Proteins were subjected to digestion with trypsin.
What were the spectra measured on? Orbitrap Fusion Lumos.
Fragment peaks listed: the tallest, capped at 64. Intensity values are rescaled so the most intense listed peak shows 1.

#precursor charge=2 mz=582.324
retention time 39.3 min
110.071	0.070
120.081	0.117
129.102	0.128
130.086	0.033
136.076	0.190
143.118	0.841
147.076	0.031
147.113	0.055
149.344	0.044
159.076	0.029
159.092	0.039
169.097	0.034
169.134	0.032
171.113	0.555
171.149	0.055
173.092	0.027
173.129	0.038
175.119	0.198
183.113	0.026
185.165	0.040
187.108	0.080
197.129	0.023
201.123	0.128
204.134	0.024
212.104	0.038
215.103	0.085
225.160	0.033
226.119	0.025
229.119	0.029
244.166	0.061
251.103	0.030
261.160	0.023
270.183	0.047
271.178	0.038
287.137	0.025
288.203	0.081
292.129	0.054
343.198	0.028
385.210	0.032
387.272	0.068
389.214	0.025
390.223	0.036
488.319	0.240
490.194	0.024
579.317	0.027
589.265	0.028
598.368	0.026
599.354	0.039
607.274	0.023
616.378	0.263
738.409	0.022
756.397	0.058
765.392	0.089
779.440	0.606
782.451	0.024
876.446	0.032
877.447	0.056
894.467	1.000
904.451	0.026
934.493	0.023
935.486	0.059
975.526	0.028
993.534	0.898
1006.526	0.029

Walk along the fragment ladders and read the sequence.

Neutral mass 1162.633 Da (precursor m/z 582.324, 2+).

Here is the y series, read from the C-terminus and starting from water plus a proton (19.018):
y1 175.119: +156.101 = R
y2 288.203: +113.084 = L/I
y3 387.272: +99.069 = V
y4 488.319: +101.047 = T
y5 616.378: +128.059 = Q
y6 779.440: +163.062 = Y
y7 894.467: +115.027 = D
y8 993.534: +99.067 = V
Spacing between the final y ion and MH+: 170.11 = maybe A + V, or G + L/I; order not shown

b series read N-terminus first; origin at a proton (1.007):
b2 171.113: +170.106 = maybe A + V, or G + L/I; order not shown
b3 270.183: +99.070 = V
b4 385.210: +115.027 = D
b(n) 876.446: +491.236 = an unread stretch
MH+ minus water minus the last b ion: 269.18 = maybe L/I + R; order not shown

From these steps alone: <170.106>VDYQTVLR. L = Leu or Ile.

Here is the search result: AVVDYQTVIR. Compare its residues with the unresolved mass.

Gap 170.106 -> AV (170.106)
The peptide's calculated mass is 1162.635 Da.

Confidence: very high, 99%
Interpreted peaks: imm. Y (136.076), a2 (143.118), b2 (171.113), internal TV-CO (173.129), y1 (175.119), internal TV-H2O (183.113), internal VD-CO (187.108), internal TV (201.123), internal VD (215.103), b3 (270.183), y2-NH3 (271.178), y2 (288.203), internal YQ (292.129), b4 (385.210), y3 (387.272), y6^2 (390.223), y4 (488.319), y5-H2O (598.368), y5-NH3 (599.354), y5 (616.378), y6 (779.440), b8 (876.446), y7-NH3 (877.447), y7 (894.467), y8-H2O (975.526), y8 (993.534)